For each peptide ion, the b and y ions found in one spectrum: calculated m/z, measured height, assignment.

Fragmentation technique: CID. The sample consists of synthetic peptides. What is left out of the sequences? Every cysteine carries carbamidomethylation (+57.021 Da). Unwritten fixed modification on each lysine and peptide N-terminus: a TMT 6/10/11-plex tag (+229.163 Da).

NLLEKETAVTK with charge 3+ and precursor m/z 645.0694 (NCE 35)
BEGIN PEAKS
344.213 | 180 <b1+>,
376.276 | 160 <y1+>,
457.297 | 190 <b2+>,
477.323 | 420 <y2+>,
528.845 | 270 <b5++>,
570.381 | 150 <b3+>,
576.392 | 310 <y3+>,
593.366 | 1000 <b6++>,
617.892 | 700 <y7++>,
647.429 | 170 <y4+>,
679.408 | 720 <b8++>,
682.414 | 290 <y8++>,
699.424 | 290 <b4+>,
728.942 | 320 <b9++>,
738.956 | 300 <y9++>,
748.477 | 340 <y5+>,
779.466 | 120 <b10++>,
795.498 | 220 <y10++>,
877.519 | 110 <y6+>,
1185.724 | 20 <b6+>,
1357.809 | 20 <b8+>,
1456.878 | 20 <b9+>
END PEAKS

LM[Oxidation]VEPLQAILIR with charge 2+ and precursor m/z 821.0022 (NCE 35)
BEGIN PEAKS
288.203 | 20 <y2+>,
343.254 | 380 <b1+>,
401.287 | 80 <y3+>,
490.290 | 180 <b2+>,
514.371 | 40 <y4+>,
526.827 | 30 <y9++>,
576.361 | 20 <y10++>,
585.408 | 80 <y5+>,
589.358 | 190 <b3+>,
713.467 | 60 <y6+>,
718.401 | 680 <b4+>,
826.551 | 10 <y7+>,
923.604 | 1000 <y8+>,
928.538 | 80 <b6+>,
1052.646 | 350 <y9+>,
1056.596 | 60 <b7+>,
1127.633 | 130 <b8+>,
1151.715 | 320 <y10+>,
1240.717 | 140 <b9+>,
1298.750 | 290 <y11+>,
1353.801 | 90 <b10+>,
1466.885 | 170 <b11+>
END PEAKS

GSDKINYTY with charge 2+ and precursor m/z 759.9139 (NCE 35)
BEGIN PEAKS
283.129 | 20 <y2+>,
287.192 | 20 <b1+>,
374.224 | 40 <b2+>,
423.758 | 160 <b4++>,
480.300 | 200 <b5++>,
489.251 | 930 <b3+>,
515.792 | 20 <y6++>,
537.321 | 920 <b6++>,
618.853 | 1000 <b7++>,
669.377 | 680 <b8++>,
846.509 | 50 <b4+>,
959.593 | 70 <b5+>,
1030.577 | 740 <y6+>,
1073.635 | 60 <b6+>,
1145.604 | 30 <y7+>,
1232.636 | 30 <y8+>,
1236.699 | 20 <b7+>
END PEAKS

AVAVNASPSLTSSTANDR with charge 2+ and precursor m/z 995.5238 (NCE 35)
BEGIN PEAKS
301.207 | 200 <b1+>,
400.276 | 430 <b2+>,
404.189 | 20 <y3+>,
471.313 | 620 <b3+>,
475.226 | 40 <y4+>,
570.381 | 460 <b4+>,
576.274 | 40 <y5+>,
663.306 | 60 <y6+>,
684.424 | 540 <b5+>,
750.338 | 120 <y7+>,
755.461 | 530 <b6+>,
842.493 | 670 <b7+>,
851.385 | 170 <y8+>,
939.546 | 10 <b8+>,
964.469 | 190 <y9+>,
1026.578 | 50 <b9+>,
1051.501 | 60 <y10+>,
1139.662 | 90 <b10+>,
1148.554 | 1000 <y11+>,
1235.586 | 580 <y12+>,
1240.710 | 80 <b11+>,
1306.623 | 340 <y13+>,
1327.742 | 30 <b12+>,
1414.774 | 20 <b13+>,
1420.666 | 660 <y14+>,
1515.822 | 30 <b14+>,
1519.735 | 250 <y15+>,
1586.859 | 20 <b15+>,
1590.772 | 350 <y16+>,
1689.840 | 160 <y17+>,
1700.902 | 20 <b16+>,
1815.929 | 200 <b17+>
END PEAKS